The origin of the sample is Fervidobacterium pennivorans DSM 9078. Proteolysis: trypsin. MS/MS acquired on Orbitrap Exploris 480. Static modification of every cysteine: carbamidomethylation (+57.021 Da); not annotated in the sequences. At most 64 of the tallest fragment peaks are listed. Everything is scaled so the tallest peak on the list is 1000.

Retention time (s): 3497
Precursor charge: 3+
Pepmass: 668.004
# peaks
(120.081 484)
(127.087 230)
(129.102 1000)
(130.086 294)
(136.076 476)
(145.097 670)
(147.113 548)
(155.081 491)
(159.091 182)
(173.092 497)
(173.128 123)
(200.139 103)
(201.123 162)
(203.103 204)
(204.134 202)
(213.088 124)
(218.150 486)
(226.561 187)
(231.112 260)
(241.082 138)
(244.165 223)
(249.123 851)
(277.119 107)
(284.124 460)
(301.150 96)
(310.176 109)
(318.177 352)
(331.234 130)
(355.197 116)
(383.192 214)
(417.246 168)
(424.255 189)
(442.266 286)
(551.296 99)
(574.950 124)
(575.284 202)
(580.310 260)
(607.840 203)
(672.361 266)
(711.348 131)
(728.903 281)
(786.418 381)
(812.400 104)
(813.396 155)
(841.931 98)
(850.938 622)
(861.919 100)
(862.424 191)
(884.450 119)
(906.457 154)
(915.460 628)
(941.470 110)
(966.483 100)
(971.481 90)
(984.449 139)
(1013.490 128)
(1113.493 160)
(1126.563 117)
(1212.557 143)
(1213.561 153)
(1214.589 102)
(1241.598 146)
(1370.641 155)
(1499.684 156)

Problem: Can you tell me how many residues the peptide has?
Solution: The peptide has 17 residues.

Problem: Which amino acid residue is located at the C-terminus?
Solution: K, lysine.

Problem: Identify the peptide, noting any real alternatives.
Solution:
* ATEEDLEIIRENEEIAK 99%

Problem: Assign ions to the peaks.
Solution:
y1-H2O: 129.102
y1-NH3: 130.086
a2: 145.097
y1: 147.113
b2-H2O: 155.081
b2: 173.092
y2-H2O: 200.139
y2-NH3: 201.123
y2: 218.150
b3-H2O: 284.124
y3: 331.234
y4-H2O: 442.266
y9++: 551.296
y10++: 607.840
y11++: 672.361
y12++: 728.903
y13++: 786.418
y14-H2O++: 841.931
y14++: 850.938
y15-H2O++: 906.457
y15++: 915.460
y8-NH3: 971.481
Likely interfering peptide: EFPGEVKVEGDTMYVNGK (3+), giving y2 204.134, b2 277.119, y3 318.177, y4 417.246, y5 580.310, y6 711.348, y7 812.400, y9 984.449, y10 1113.493, y11 1212.557